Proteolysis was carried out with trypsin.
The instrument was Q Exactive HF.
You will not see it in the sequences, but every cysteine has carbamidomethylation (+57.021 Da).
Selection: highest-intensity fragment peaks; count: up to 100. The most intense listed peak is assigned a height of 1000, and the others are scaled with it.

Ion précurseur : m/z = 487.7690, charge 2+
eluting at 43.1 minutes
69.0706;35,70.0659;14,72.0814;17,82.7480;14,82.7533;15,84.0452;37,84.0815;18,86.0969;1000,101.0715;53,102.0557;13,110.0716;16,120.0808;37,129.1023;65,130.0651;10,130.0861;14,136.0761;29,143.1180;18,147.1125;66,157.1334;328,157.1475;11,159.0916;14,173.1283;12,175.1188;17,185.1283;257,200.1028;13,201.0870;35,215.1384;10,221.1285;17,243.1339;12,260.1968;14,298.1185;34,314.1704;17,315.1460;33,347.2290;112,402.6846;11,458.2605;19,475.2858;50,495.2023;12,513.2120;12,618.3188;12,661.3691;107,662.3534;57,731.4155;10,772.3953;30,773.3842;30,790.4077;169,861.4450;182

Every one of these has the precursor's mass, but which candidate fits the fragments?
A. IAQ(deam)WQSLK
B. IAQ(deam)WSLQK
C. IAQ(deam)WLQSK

A, namely IAQ(deam)WQSLK. Matched b and y ion counts: 9 for A, 7 for B and 7 for C.

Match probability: 99%
Assigned peaks:
Q-NH3 immonium: 84.0452
K-NH3 immonium: 84.0815
L/I immonium: 86.0969
Q immonium: 101.0715
y1-H2O: 129.1023
y1-NH3: 130.0861
y1: 147.1125
a2: 157.1334
W immonium: 159.0916
b2: 185.1283
AQ(deam) internal: 201.0870
y2: 260.1968
b3: 314.1704
WQ internal: 315.1460
y3: 347.2290
y4-NH3: 458.2605
y4: 475.2858
y5: 661.3691
y6-H2O: 772.3953
y6-NH3: 773.3842
y6: 790.4077
y7: 861.4450